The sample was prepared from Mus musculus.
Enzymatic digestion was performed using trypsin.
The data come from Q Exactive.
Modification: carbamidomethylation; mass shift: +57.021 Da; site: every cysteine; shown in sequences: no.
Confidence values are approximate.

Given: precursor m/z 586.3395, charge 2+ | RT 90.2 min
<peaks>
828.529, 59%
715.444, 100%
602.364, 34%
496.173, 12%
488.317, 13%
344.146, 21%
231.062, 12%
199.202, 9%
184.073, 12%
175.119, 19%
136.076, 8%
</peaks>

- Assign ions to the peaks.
  175.12 y1 +R; 488.32 y4 +IIS; 602.36 y5 +N; 715.44 y6 +L; 828.53 y7 +I; 231.06 b2 +DD; 344.15 b3 +L

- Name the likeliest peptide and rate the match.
  DDLILNIISR, near certain

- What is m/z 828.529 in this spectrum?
  Assignment for m/z 828.529: y7, i.e. the last 7 residues (ILNIISR), charge 1+.

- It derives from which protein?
  Transmembrane protein 126A (Tmem126a, Q9D8Y1), residues 11 to 20.

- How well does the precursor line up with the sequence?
  m/z (calc) = 586.3377; error = +3.1 ppm.

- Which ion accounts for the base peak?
  The ion y6 accounts for m/z 715.444: the last 6 residues (LNIISR), charge 1+.